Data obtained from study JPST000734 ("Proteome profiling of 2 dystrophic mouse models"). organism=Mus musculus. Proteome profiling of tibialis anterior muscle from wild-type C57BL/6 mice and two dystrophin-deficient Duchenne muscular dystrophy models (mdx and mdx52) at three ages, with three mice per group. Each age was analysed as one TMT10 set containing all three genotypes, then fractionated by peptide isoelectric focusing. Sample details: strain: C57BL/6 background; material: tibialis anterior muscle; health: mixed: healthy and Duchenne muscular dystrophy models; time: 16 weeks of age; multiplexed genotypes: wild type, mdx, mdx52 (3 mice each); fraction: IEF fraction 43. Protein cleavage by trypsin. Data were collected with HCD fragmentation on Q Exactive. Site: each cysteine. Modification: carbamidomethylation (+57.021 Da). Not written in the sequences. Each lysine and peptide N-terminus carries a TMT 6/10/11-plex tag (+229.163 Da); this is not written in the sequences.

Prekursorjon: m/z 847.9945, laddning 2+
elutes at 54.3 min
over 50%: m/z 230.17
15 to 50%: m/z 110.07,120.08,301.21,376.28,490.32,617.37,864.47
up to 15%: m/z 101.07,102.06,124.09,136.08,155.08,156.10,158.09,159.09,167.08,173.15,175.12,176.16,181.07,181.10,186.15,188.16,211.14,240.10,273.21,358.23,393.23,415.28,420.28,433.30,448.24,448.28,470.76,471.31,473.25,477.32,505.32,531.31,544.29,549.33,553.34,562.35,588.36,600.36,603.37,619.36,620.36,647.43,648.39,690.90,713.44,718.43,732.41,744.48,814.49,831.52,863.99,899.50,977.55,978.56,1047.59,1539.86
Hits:
  AFTVTDLVEGGK, probability 0.99
Monoisotopic mass: 1693.9656 Da
Matched intensity: 52%
Bonds covered: 10 of 11
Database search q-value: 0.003
Species: Mus musculus
Specificity: one end was not made by the enzyme
Stretches of unproven order: T5-D6
Fragment ions:
y1 376.28
y2 433.30
y3 490.32
y4 619.36
y5 718.43
y6 831.52
y8 1047.59
b1 301.21
b2 448.28
b3 549.33
b4 648.39
b6 864.47
b7 977.55
y6-NH3 814.49
b3-H2O 531.31
a1 273.21
a2 420.28
imm. E 102.06
imm. F 120.08
tag ion 230.17
b7 iso1 978.56